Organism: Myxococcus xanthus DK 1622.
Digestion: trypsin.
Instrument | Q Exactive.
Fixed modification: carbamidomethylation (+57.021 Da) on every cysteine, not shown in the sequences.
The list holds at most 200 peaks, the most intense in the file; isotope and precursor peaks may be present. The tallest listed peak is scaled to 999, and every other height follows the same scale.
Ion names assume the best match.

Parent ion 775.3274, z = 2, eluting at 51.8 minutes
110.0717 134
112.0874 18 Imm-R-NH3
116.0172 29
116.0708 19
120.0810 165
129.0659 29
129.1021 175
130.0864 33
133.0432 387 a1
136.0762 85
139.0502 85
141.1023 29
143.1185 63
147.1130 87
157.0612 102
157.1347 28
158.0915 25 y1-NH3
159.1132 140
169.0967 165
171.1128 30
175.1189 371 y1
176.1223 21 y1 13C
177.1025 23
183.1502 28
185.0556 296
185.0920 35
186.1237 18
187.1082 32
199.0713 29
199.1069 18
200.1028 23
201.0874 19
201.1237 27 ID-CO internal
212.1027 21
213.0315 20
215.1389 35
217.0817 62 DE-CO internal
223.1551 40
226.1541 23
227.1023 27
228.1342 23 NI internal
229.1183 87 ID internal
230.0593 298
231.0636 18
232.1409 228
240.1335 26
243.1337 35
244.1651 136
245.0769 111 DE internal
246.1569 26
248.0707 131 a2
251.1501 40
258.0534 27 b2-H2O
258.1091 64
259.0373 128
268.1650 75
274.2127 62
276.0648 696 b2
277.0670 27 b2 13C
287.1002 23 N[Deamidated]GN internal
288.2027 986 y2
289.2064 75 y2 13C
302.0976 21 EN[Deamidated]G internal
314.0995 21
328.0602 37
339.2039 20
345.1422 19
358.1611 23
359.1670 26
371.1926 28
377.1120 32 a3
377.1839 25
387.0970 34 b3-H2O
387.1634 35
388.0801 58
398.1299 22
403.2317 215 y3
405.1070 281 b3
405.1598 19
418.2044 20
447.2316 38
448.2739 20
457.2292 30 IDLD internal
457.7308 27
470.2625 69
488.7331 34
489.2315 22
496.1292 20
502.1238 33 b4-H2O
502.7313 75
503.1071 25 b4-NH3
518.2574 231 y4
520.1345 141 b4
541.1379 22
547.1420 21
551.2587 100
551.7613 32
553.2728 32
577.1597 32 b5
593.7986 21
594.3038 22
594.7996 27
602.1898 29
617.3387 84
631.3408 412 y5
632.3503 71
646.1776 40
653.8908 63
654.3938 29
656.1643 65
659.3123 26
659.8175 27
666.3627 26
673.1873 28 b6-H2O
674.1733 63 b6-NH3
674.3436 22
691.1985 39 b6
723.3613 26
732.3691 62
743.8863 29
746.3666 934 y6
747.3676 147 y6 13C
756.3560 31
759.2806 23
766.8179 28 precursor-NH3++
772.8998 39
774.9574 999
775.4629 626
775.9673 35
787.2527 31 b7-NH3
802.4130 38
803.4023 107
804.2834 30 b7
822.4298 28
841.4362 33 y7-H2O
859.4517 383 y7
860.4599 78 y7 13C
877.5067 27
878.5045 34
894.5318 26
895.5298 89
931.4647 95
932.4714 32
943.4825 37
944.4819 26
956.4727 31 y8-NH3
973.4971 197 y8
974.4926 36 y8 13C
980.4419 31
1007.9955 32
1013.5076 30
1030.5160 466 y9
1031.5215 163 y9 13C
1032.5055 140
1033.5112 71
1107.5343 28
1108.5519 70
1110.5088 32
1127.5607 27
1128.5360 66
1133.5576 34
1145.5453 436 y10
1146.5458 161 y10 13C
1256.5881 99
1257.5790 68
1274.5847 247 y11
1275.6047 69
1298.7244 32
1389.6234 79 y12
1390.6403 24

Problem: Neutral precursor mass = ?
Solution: First m/z − 1.00728, then × 2: 1548.640 Da.

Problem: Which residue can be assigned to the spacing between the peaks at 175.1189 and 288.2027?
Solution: The match is leucine or isoleucine (L/I): gap 113.0838, residue mass 113.0841.

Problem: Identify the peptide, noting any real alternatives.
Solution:
1. CDEN[Deamidated]GNIDLDDLR (99%)

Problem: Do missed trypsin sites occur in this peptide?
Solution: No site was missed.